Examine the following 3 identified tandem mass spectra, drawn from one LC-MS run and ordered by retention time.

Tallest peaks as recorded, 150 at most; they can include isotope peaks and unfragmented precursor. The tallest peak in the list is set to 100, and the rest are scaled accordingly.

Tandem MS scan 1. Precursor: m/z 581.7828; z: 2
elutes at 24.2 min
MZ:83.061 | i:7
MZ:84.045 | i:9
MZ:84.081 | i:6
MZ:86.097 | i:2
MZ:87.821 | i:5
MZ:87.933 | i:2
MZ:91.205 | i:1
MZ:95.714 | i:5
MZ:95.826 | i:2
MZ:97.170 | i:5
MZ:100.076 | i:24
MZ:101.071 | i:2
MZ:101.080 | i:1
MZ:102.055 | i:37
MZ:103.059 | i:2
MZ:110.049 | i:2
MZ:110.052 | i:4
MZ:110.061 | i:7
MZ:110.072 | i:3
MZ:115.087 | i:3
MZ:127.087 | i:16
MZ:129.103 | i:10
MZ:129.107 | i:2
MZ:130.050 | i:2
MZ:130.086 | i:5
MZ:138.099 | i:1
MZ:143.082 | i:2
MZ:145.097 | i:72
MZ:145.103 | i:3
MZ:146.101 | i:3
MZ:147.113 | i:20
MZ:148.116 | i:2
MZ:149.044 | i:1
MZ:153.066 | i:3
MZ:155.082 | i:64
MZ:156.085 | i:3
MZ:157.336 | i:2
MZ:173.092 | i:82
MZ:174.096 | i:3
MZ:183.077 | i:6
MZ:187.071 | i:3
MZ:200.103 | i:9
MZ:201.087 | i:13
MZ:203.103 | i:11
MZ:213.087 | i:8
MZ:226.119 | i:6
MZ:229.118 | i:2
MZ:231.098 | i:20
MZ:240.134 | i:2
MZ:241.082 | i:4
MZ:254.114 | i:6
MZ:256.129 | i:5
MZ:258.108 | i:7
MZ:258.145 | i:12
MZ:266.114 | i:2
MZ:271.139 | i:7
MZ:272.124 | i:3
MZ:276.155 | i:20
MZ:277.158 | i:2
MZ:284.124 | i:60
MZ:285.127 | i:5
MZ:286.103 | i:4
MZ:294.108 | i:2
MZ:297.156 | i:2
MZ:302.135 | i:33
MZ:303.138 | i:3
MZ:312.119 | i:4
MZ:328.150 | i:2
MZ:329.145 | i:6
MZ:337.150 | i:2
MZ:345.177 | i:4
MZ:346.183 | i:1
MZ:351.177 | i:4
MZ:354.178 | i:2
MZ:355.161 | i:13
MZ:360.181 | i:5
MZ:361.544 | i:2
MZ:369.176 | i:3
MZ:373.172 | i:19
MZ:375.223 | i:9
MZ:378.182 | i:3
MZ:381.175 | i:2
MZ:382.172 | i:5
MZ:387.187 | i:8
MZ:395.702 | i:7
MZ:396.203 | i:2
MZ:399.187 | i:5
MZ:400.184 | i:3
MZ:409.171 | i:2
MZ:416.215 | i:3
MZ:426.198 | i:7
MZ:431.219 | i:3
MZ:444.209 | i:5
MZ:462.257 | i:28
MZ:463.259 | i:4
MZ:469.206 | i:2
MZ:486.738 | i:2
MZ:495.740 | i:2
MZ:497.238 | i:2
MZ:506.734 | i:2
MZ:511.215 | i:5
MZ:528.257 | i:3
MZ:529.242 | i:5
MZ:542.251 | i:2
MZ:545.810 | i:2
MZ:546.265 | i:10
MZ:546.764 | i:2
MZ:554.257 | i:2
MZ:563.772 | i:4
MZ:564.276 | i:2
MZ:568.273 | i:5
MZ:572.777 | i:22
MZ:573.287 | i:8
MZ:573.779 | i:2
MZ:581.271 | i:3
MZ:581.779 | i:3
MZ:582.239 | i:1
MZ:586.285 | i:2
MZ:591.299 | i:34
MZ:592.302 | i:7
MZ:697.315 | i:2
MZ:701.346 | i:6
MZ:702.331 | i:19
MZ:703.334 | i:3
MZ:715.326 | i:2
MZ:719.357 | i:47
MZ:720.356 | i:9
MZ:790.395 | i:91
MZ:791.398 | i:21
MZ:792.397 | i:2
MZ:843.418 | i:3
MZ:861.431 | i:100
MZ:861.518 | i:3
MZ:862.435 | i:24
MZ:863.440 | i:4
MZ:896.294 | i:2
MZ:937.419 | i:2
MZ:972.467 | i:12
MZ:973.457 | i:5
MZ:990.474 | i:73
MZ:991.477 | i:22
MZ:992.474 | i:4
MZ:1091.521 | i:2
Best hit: ATEAAQESVEK [99%]
Theoretical neutral mass: 1161.5513 Da
Cleavages seen: 10 of 10
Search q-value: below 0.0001
Ion assignments:
ion	m/z
y1	147.113
y2	276.155
y3	375.223
y4	462.257
y5	591.299
y6	719.357
y6++	360.181
y7	790.395
y7++	395.702
y8	861.431
y8++	431.219
y9	990.474
y9++	495.740
y10	1091.521
y10++	546.265
b2	173.092
b3	302.135
b4	373.172
b5	444.209
y1-H2O	129.103
y1-NH3	130.086
y2-H2O	258.145
y5-H2O	573.287
y6-H2O	701.346
y6-NH3	702.331
y6-H2O++	351.177
y7-NH3++	387.187
y8-H2O	843.418
y9-H2O	972.467
y9-H2O++	486.738
b2-H2O	155.082
b3-H2O	284.124
b4-H2O	355.161
b5-H2O	426.198
b6-H2O	554.257
a2	145.097
a4	345.177
a5	416.215
precursor-H2O++	572.777
precursor++	581.779
internal-AA-CO	115.087
internal-AA	143.082
internal-EA-H2O	183.077
internal-AQ	200.103
internal-EA	201.087
internal-TE-CO	203.103
internal-TE-H2O	213.087
internal-VE	229.118
internal-TE	231.098
internal-EAA-H2O	254.114
internal-QE	258.108
internal-AAQ	271.139
internal-EAA	272.124
internal-AQE	329.145
internal-EAAQ	400.184
imm E-H2O	84.045
imm K-NH3	84.081
imm Q	101.071
imm E	102.055
imm E isotope	103.059
a2 isotope	146.101
y1 isotope	148.116
b2-H2O isotope	156.085
b2 isotope	174.096
y2 isotope	277.158
b3-H2O isotope	285.127
b3 isotope	303.138
a4 isotope	346.183
y7++ isotope	396.203
y4 isotope	463.259
y10++ isotope	546.764
y5 isotope	592.302
y6-NH3 isotope	703.334
y6 isotope	720.356
y7 isotope	791.398
y7 2nd isotope	792.397
y8 isotope	862.435
y8 2nd isotope	863.440
y9 isotope	991.477
y9 2nd isotope	992.474

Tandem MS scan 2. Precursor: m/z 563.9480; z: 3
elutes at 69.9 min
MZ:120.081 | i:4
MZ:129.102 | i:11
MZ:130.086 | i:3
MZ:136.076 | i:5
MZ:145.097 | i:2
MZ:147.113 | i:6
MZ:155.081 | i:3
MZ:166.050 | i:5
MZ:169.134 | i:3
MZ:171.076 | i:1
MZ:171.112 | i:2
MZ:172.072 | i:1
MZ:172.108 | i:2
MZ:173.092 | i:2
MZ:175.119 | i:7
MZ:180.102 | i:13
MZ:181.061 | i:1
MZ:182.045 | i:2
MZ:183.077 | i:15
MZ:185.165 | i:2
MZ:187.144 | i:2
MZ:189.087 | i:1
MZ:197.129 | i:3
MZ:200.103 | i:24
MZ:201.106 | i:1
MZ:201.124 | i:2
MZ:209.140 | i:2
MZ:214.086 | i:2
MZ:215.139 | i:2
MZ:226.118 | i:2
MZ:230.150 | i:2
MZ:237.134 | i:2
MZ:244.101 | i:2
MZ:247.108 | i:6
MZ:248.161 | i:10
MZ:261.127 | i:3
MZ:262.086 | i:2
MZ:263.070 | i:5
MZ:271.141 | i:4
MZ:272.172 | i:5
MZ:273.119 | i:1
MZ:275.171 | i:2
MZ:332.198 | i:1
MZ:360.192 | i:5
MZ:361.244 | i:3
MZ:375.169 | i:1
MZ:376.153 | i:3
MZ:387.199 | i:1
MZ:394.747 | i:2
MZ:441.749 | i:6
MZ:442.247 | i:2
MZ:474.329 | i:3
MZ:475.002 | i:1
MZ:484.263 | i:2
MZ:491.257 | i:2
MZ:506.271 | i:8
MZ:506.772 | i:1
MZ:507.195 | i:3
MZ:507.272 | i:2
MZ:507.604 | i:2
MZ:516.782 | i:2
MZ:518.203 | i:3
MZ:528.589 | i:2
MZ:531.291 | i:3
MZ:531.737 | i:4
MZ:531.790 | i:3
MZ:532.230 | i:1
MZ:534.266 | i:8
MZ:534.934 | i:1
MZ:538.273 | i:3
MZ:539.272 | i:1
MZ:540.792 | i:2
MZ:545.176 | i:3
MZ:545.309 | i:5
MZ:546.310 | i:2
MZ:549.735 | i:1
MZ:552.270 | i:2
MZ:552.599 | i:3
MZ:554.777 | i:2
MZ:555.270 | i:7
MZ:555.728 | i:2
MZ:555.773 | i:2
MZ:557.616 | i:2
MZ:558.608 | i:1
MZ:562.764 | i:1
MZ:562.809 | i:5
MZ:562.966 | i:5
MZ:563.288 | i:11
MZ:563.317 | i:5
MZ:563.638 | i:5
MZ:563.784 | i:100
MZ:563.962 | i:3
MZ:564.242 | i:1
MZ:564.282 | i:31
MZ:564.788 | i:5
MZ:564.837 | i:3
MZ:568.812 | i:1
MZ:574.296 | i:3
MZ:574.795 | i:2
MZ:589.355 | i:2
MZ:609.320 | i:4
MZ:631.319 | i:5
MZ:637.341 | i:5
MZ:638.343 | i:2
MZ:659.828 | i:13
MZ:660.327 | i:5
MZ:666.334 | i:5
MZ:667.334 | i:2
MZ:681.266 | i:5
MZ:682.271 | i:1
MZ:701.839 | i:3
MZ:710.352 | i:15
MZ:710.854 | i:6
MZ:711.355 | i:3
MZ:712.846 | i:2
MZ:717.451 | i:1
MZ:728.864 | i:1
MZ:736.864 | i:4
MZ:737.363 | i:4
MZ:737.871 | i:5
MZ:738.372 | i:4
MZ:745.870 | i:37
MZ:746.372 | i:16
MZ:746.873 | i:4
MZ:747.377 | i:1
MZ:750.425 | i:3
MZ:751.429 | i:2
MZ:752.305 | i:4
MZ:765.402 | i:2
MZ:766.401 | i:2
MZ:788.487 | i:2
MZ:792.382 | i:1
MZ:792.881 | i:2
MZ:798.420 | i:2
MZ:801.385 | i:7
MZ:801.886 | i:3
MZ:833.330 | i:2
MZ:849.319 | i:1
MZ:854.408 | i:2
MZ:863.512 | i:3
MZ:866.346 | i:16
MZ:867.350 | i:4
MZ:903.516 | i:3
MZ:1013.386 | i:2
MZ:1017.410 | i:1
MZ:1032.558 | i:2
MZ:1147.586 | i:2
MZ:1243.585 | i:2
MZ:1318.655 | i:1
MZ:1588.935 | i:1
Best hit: AQATGNDEDAKDLITK [99%]
Theoretical neutral mass: 1688.8217 Da
Cleavages seen: 14 of 15
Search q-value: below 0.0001
Ion assignments:
ion	m/z
y1	147.113
y2	248.161
y3	361.244
y4	474.329
y5	589.355
y6	717.451
y7	788.487
y7++	394.747
y8	903.516
y9	1032.558
y9++	516.782
y10	1147.586
y10++	574.296
y11++	631.319
y12	1318.655
y12++	659.828
y13++	710.352
y14++	745.870
b2	200.103
b3	271.141
y1-H2O	129.102
y1-NH3	130.086
y2-H2O	230.150
y13-NH3++	701.839
y14-H2O++	736.864
y15-NH3++	801.385
b2-NH3	183.077
a2	172.108
internal-AT-CO	145.097
internal-AT-H2O	155.081
internal-GN	172.072
internal-AT	173.092
internal-IT-CO	187.144
internal-IT-H2O	197.129
internal-IT	215.139
internal-TGN	273.119
b2 isotope	201.106
y10++ isotope	574.795
y12++ isotope	660.327
y13++ isotope	710.854
y13++ 2nd isotope	711.355
y14-H2O++ isotope	737.363
y14++ isotope	746.372
y14++ 2nd isotope	746.873
y14++ 3rd isotope	747.377
y15-NH3++ isotope	801.886

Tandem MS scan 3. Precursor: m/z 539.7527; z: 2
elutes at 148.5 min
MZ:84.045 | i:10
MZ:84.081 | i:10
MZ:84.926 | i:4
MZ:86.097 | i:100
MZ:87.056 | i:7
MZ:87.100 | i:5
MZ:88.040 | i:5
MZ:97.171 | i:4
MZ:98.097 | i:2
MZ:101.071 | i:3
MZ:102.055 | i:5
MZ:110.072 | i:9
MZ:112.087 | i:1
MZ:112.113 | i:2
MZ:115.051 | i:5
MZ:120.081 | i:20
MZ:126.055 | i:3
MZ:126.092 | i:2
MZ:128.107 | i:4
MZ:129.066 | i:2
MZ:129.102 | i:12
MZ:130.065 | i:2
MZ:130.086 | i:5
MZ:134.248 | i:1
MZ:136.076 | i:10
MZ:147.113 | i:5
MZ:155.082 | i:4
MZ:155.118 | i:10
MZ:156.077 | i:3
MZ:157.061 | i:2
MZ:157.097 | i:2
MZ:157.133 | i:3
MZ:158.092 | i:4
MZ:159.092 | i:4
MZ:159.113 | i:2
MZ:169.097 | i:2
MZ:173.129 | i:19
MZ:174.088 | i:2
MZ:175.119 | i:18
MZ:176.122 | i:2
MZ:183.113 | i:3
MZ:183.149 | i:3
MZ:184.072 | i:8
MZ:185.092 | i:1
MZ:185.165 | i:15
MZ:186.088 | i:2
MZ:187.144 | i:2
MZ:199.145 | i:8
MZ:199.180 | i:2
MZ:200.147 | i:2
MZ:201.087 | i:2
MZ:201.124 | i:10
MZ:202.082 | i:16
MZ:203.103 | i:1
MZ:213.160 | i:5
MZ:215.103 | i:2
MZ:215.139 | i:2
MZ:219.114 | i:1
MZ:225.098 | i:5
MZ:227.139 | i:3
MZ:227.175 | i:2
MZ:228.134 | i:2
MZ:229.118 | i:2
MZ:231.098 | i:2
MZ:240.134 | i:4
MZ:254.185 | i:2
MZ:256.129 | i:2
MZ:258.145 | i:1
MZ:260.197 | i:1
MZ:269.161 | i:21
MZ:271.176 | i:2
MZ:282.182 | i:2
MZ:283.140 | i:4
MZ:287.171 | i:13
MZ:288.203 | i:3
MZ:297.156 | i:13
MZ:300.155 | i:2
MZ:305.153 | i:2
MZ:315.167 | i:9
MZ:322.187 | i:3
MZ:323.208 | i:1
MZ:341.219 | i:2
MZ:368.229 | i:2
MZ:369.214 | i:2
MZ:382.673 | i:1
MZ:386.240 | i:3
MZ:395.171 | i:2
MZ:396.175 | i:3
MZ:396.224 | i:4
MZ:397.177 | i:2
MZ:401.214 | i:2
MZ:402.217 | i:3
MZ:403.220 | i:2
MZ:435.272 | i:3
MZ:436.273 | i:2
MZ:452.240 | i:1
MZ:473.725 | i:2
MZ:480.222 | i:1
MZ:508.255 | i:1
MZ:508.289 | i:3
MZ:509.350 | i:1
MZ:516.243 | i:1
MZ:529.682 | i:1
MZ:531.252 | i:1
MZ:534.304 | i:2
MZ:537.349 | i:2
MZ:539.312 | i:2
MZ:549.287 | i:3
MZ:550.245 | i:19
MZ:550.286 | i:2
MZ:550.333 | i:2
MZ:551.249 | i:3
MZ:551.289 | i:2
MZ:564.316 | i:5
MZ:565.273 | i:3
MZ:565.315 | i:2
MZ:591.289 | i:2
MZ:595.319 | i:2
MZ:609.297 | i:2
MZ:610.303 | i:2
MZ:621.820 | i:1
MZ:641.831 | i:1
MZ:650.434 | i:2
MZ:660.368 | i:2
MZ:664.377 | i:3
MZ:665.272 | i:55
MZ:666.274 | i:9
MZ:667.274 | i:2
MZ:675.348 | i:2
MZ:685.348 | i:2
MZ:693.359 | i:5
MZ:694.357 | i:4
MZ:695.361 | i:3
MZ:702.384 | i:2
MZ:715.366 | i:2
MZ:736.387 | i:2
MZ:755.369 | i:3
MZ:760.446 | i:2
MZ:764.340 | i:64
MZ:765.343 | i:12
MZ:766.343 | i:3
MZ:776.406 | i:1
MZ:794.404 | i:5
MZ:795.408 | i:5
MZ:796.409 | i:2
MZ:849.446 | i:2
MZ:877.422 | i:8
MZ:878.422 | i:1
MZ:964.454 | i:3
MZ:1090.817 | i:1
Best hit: GGSLVDC[Nethylmaleimide]FR [99%]
Theoretical neutral mass: 1077.4913 Da
Cleavages seen: 7 of 8
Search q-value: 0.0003
Ion assignments:
ion	m/z
y1	175.119
y2	322.187
y3	550.245
y4	665.272
y5	764.340
y5++	382.673
y6	877.422
y7	964.454
b2	115.051
b3	202.082
b4	315.167
y1-NH3	158.092
y7-H2O++	473.725
b3-H2O	184.072
b4-H2O	297.156
b5-H2O	396.224
a2	87.056
a3	174.088
a4	287.171
internal-SL-CO	173.129
internal-SL-H2O	183.113
internal-LV-CO	185.165
internal-SL	201.124
internal-LV	213.160
internal-VD	215.103
internal-GSL-H2O	240.134
internal-GSL	258.145
imm L/I	86.097
imm D	88.040
imm R-NH3	112.087
imm F	120.081
imm L/I isotope	87.100
y1 isotope	176.122
y3 isotope	551.249
y4 isotope	666.274
y4 2nd isotope	667.274
y5 isotope	765.343
y5 2nd isotope	766.343
y6 isotope	878.422

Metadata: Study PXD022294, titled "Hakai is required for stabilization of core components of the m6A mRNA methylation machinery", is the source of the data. The sample was obtained from Drosophila melanogaster. Conditions of this sample: strain: S2R+; material: cells; genotype: control knockdown (lacZ dsRNA). enzyme=trypsin. Precursors were fragmented using HCD; instrument: Q Exactive Plus.